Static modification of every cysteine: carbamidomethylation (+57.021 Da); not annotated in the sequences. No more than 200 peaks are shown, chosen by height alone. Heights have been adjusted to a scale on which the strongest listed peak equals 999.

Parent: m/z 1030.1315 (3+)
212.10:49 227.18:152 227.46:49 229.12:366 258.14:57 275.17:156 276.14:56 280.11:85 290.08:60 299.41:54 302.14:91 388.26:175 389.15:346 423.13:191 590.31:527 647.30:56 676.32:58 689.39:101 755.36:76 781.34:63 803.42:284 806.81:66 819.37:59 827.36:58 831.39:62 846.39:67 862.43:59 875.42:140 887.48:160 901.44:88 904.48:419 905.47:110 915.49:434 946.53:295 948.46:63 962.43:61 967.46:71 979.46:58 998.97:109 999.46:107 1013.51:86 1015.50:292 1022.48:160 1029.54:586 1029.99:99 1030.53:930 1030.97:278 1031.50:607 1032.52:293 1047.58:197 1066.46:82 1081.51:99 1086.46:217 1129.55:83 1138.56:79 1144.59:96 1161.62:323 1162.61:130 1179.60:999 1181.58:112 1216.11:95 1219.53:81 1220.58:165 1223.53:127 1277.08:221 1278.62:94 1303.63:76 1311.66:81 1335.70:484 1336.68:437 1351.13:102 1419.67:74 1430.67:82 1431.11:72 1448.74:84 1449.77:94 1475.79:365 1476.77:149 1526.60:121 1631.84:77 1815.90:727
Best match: VECFDYDSDGSHDLIGVFQTNVSDLQK (fairly high, 90%)
Mods: only the fixed ones | Precursor mass error: -1.3 ppm | Explained intensity: 33% | Cleavages seen: 12 of 26 | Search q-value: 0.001 | Organism: Danio rerio | Stretches of unproven order: V1-E2, D5-I15, G16-V17, S23-D24, Q26-K27
Fragment annotation: y2 (275.17); y3 (388.26); y5 (590.31); y6 (689.39); y7 (803.42); y8 (904.48); y9 (1032.52); y10 (1179.60); y12 (1335.70); y23^2+ (1277.08); b2 (229.12); b3 (389.15); y2-17 (258.14); y9-17 (1015.50); y21-17^2+ (1129.55); internal CFD (423.13)

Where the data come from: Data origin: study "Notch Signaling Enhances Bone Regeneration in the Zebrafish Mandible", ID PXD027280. The sample was taken from Danio rerio. Homogenized mandible tissue protein (200 µg) digested by FASP with LysC and trypsin, C18 desalted; nanoUPLC 180 min reversed-phase gradient on Q Exactive HF, positive ESI, Top15 data-dependent HCD. Conditions of this sample: material: regenerating mandible tissue. Enzyme used for proteolysis: trypsin. Acquisition instrument: Q Exactive HF. Processing: isotope clusters collapsed and converted to charge 1; other peaks left as measured.